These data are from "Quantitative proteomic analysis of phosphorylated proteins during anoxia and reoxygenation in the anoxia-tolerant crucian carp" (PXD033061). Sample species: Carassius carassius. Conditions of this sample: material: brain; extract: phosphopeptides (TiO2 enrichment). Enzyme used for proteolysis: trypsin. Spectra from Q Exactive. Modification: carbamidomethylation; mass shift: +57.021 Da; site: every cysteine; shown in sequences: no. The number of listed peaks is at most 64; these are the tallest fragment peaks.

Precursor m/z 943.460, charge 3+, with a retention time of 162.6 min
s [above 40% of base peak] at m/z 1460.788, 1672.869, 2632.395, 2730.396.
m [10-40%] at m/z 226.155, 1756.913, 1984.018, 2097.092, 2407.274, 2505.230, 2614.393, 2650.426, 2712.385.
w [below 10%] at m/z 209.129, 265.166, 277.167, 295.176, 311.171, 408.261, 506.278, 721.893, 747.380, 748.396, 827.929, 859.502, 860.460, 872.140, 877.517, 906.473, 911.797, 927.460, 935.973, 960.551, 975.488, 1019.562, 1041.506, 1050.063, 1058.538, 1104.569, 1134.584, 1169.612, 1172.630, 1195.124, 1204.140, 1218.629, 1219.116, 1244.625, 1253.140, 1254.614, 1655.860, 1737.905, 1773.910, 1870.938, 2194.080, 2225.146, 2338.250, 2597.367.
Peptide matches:
1) KPS[Phospho]LQLLDT[Phospho]PDGLRDLGTLELMSR, 98%
Modified residues: phosphorylation on S3 and phosphorylation on T9; Monoisotopic mass: 2827.3592 Da; Share of listed intensity explained: 50%; Protein match: Synaptotagmin-12-like (LOC113043202, A0A6P6JEJ3); Location: 95-118; Residues whose order the peaks leave open: K1-P2, L4-L6, P10-D11, G12-R14, G17-T18, L21-R24
Fragment annotation: 506.278: y4, 748.396: y6, 906.473: y8, 1019.562: y9, 1134.584: y10, 1460.788: y13, 1672.869: y15, 927.460: y16 2+, 1041.506: y18 2+, 1218.629: y21 2+, 226.155: b2, 747.380: b6, 860.460: b7, 975.488: b8, 2194.080: b19, 721.893: y13-H2O 2+, 1655.860: y15-NH3, 827.929: y15-H2O 2+, 1870.938: y17-H3PO4, 935.973: y17-H3PO4 2+, 1984.018: y18-H3PO4, 2097.092: y19-H3PO4, 2505.230: y22-H3PO4, 1253.140: y22-H3PO4 2+, 209.129: b2-NH3, 295.176: b3-H3PO4, 408.261: b4-H3PO4, 877.517: b8-H3PO4, 1058.538: b9-H3PO4, 2225.146: b20-H3PO4, 2338.250: b21-H3PO4, 1169.612: b21-H3PO4 2+